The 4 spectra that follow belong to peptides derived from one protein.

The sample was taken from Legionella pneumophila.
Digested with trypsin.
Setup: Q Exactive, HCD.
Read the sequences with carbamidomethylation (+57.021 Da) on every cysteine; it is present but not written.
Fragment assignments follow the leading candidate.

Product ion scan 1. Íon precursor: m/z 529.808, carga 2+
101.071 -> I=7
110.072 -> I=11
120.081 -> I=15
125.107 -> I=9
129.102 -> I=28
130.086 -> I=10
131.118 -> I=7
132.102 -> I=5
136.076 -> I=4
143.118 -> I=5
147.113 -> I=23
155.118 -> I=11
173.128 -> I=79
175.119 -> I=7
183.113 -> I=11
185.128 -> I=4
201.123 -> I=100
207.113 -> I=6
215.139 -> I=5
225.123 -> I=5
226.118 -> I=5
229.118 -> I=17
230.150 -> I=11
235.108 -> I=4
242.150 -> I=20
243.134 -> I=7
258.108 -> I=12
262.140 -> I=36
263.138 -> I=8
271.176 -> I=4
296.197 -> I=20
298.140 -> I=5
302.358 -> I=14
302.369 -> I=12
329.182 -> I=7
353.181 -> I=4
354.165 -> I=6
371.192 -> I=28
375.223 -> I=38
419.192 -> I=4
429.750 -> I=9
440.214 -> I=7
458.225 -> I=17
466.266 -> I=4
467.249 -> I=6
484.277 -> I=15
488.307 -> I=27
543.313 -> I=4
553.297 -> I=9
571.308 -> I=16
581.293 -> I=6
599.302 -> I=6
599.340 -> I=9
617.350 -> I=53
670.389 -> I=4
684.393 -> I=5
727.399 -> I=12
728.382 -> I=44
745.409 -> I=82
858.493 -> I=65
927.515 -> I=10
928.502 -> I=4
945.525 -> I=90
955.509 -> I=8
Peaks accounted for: y1+ +K at 147.113; y2+ +D at 262.140; y3+ +I at 375.223; y4+ +I at 488.307; y5+ +E at 617.350; y6+ +Q at 745.409; y7+ +I at 858.493; y7++ at 429.750; y8+ +S at 945.525; b2+ +LS at 201.123; b5+ +IQE at 571.308; b6+ +I at 684.393; y1-H2O+ at 129.102; y1-NH3+ at 130.086; y5-H2O+ at 599.340; y6-H2O+ at 727.399; y6-NH3+ at 728.382; y8-H2O+ at 927.515; y8-NH3+ at 928.502; b2-H2O+ at 183.113; b3-H2O+ at 296.197; b5-H2O+ at 553.297; a2+ at 173.128; a5+ at 543.313; internal EI-CO at 215.139; internal EI-H2O at 225.123; internal ID at 229.118; internal IQ at 242.150; internal EI at 243.134; internal QE at 258.108; internal SIQ at 329.182; internal IQE-H2O at 353.181; internal IQE at 371.192; internal SIQE at 458.225; internal IQEI at 484.277; Q immonium at 101.071
Interpretation: LSIQEIIDK
Confidence: firm, 99%

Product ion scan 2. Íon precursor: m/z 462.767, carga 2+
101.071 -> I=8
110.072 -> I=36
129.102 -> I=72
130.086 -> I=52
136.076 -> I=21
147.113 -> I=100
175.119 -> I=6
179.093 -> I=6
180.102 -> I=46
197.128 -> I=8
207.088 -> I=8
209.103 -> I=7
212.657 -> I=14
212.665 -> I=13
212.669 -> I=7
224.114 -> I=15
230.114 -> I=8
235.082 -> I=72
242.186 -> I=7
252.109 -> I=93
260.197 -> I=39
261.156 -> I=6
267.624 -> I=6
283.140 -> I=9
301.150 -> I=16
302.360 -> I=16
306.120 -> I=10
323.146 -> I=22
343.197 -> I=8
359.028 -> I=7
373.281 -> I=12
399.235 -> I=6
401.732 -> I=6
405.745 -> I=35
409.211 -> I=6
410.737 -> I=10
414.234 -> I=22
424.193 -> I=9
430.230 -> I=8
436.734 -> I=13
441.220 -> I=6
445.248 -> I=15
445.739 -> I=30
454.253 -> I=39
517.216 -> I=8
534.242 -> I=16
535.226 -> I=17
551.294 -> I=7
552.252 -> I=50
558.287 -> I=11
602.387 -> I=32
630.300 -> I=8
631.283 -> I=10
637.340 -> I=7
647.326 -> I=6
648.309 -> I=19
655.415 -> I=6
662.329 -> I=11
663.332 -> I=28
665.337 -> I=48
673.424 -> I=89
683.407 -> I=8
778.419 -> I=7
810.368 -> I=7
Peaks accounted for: y1+ +K at 147.113; y2+ +L at 260.197; y3+ +I at 373.281; y5+ +TQ at 602.387; y6+ +A at 673.424; y7++ +H at 405.745; b2+ +NH at 252.109; b3+ +A at 323.146; b4+ +T at 424.193; b5+ +Q at 552.252; b6+ +I at 665.337; b7+ +L at 778.419; y1-H2O+ at 129.102; y1-NH3+ at 130.086; y2-H2O+ at 242.186; y6-H2O+ at 655.415; b2-NH3+ at 235.082; b3-NH3+ at 306.120; b5-H2O+ at 534.242; b5-NH3+ at 535.226; b5-H2O++ at 267.624; b6-H2O+ at 647.326; b6-NH3+ at 648.309; a2+ at 224.114; a6+ at 637.340; precursor-NH3++ at 454.253; internal HA at 209.103; internal TQ at 230.114; internal ATQ-H2O at 283.140; internal ATQ at 301.150; internal TQI at 343.197; internal ATQI at 414.234; Q immonium at 101.071; H immonium at 110.072
Interpretation: NHATQILK
Confidence: firm, 99%

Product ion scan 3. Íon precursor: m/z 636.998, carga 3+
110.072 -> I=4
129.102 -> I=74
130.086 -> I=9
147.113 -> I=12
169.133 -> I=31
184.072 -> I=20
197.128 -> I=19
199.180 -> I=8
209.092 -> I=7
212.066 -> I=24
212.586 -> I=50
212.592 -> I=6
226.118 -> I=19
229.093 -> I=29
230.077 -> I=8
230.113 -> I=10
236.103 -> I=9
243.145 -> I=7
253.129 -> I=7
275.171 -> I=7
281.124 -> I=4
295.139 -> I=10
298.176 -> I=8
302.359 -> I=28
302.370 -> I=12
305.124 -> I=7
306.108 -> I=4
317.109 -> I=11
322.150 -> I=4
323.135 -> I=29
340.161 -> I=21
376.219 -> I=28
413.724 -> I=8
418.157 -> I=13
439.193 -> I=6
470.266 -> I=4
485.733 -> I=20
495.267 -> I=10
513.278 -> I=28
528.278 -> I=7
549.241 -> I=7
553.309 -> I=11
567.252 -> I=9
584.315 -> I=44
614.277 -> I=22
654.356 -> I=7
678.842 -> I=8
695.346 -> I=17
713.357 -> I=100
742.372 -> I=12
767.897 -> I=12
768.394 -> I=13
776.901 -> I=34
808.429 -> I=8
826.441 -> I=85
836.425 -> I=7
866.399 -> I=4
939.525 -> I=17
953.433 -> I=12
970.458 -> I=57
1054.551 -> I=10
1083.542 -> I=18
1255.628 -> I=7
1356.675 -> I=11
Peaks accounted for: y1+ +K at 147.113; y2+ +Q at 275.171; y3+ +T at 376.219; y4+ +H at 513.278; y5+ +A at 584.315; y6+ +E at 713.357; y7+ +I at 826.441; y7++ at 413.724; y8+ +L at 939.525; y8++ at 470.266; y9+ +D at 1054.551; y11+ +SN at 1255.628; y12+ +T at 1356.675; y12++ at 678.842; y14++ +PV at 776.901; b2+ +NN at 229.093; b5+ +KPV at 553.309; b6+ +T at 654.356; b9+ +SND at 970.458; b9++ at 485.733; b10+ +L at 1083.542; y1-H2O+ at 129.102; y1-NH3+ at 130.086; y4-H2O+ at 495.267; y6-H2O+ at 695.346; y7-H2O+ at 808.429; y14-H2O++ at 767.897; y14-NH3++ at 768.394; b2-NH3+ at 212.066; b3-NH3+ at 340.161; b9-NH3+ at 953.433; internal PV-CO at 169.133; internal PV at 197.128; internal ND at 230.077; internal TQ at 230.113; internal NK at 243.145; internal PVT at 298.176; internal SND at 317.109; internal TSND at 418.157; internal EAHT at 439.193; internal PVTSND at 614.277; H immonium at 110.072
Interpretation: NNKPVTSNDLIEAHTQK
Confidence: firm, 99%

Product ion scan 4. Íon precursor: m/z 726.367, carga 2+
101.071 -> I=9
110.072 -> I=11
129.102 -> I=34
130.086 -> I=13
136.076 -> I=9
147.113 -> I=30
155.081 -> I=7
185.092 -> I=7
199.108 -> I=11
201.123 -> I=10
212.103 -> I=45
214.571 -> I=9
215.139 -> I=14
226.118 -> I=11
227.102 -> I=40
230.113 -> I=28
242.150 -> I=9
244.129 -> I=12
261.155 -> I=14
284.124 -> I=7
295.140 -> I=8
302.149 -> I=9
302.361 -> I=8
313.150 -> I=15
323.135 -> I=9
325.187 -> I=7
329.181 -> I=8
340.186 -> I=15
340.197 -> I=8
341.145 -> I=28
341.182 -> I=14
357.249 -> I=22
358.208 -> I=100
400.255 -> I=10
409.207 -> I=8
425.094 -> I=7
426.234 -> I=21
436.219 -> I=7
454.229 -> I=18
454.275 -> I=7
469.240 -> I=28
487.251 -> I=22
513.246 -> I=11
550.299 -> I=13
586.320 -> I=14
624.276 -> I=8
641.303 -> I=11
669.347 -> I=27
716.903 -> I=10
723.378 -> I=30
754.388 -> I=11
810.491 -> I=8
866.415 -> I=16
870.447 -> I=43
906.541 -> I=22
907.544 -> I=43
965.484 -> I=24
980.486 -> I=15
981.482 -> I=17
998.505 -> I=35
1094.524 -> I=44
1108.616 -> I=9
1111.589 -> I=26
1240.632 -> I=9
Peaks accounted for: y1+ +K at 147.113; y2+ +N at 261.155; y3+ +P at 358.208; y4+ +E at 487.251; y5+ +V at 586.320; y6+ +H at 723.378; y7+ +F at 870.447; y8+ +Q at 998.505; y9+ +L at 1111.589; y10+ +E at 1240.632; y11++ +P at 669.347; b3+ +GGP at 212.103; b4+ +E at 341.145; b5+ +L at 454.229; b8+ +QFH at 866.415; b9+ +V at 965.484; b10+ +E at 1094.524; y1-H2O+ at 129.102; y1-NH3+ at 130.086; y2-NH3+ at 244.129; y3-H2O+ at 340.197; y3-NH3+ at 341.182; y4-H2O+ at 469.240; y8-H2O+ at 980.486; y8-NH3+ at 981.482; b4-H2O+ at 323.135; b5-H2O+ at 436.219; a4+ at 313.150; a5+ at 426.234; internal GP at 155.081; internal PE-CO at 199.108; internal PE at 227.102; internal LQ at 242.150; internal GPE at 284.124; internal PEL at 340.186; internal FHVE at 513.246; Q immonium at 101.071; H immonium at 110.072
Interpretation: GGPELQFHVEPNK
Confidence: firm, 99%

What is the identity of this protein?
Uncharacterized protein (Q8RNN8).

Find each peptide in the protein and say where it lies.
NHATQILK (42-49), LSIQEIIDK (58-66), NNKPVTSNDLIEAHTQK (81-97), GGPELQFHVEPNK (255-267).

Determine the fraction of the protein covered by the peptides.
Out of 294 residues, 47; that is 16%.